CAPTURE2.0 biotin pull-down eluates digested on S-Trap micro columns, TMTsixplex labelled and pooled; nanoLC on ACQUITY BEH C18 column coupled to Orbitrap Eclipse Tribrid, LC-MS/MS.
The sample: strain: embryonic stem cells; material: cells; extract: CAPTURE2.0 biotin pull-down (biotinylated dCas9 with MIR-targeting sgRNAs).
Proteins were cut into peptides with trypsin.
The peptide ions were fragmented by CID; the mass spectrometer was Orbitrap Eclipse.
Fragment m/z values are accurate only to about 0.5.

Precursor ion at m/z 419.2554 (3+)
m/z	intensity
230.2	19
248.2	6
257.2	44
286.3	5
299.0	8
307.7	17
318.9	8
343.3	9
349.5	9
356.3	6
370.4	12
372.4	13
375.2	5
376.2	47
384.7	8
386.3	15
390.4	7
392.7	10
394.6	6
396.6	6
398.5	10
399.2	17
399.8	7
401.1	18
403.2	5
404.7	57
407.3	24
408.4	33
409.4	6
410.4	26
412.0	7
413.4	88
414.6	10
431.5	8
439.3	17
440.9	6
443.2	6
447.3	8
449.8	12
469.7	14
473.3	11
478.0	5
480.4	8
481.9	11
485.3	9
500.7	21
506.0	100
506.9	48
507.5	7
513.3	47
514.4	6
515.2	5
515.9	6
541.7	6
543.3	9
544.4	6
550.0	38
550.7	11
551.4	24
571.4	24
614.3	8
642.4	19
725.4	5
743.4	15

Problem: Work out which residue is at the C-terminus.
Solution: Lysine, K.

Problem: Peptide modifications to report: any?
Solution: Yes. Modification entry: a TMT 6/10/11-plex tag on the N-terminus and a TMT 6/10/11-plex tag on K8.

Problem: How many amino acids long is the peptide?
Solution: It contains 8 residues.

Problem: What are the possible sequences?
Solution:
1. (tmt)-GVGQATHK(tmt) (very high)

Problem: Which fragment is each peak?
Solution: 257.2 y2^2; 286.3 b4^2; 307.7 y3^2; 343.3 y4^2; 372.4 b6^2; 376.2 y1; 386.3 b2; 407.3 y5^2; 413.4 p-H2O^3; 440.9 b7^2; 443.2 b3; 485.3 y7^2; 513.3 y2; 514.4 y2 isotope; 571.4 b4; 614.3 y3; 642.4 b5; 743.4 b6

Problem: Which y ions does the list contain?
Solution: y1, y2, y3, y4, y5 and y7.

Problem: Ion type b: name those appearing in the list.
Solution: b2, b3, b4, b5, b6 and b7.